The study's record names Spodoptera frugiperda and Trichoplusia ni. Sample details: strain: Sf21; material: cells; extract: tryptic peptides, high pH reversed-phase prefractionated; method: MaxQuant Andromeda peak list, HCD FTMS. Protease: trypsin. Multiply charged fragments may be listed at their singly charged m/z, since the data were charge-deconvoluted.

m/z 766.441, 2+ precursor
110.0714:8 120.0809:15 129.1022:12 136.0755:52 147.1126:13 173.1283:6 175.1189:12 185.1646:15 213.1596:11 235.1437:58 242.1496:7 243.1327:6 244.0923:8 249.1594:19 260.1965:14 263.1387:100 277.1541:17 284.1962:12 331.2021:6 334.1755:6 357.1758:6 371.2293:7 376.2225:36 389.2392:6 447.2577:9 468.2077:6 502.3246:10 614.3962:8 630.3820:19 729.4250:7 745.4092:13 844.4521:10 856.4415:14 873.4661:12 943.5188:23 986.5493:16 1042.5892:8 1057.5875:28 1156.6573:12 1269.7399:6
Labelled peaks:
263.1387 → b2
235.1437 → a2
136.0755 → imm(Y)
376.2225 → b3
1057.5875 → y10
249.1594 → int. YL-CO
630.3820 → y6
277.1541 → int. YL
986.5493 → y9
185.1646 → int. LV-CO
260.1965 → y2
856.4415 → y8-NH3
147.1126 → y1
745.4092 → y7
1156.6573 → y11
284.1962 → int. LVA
129.1022 → y1-H2O
873.4661 → y8
213.1596 → int. LV
502.3246 → y4
447.2577 → int. YLVA
244.0923 → int. QD
371.2293 → y3-H2O
242.1496 → int. IQ
357.1758 → int. IQD
243.1327 → int. LE
389.2392 → y3
1269.7399 → y12
Ranking:
* VYLVAIQDGALELK, 99%
PTMs: none; Chemical formula: C71H118N16O21; Calculated mass: 1530.8657 Da; Neutral mass: 1530.867 Da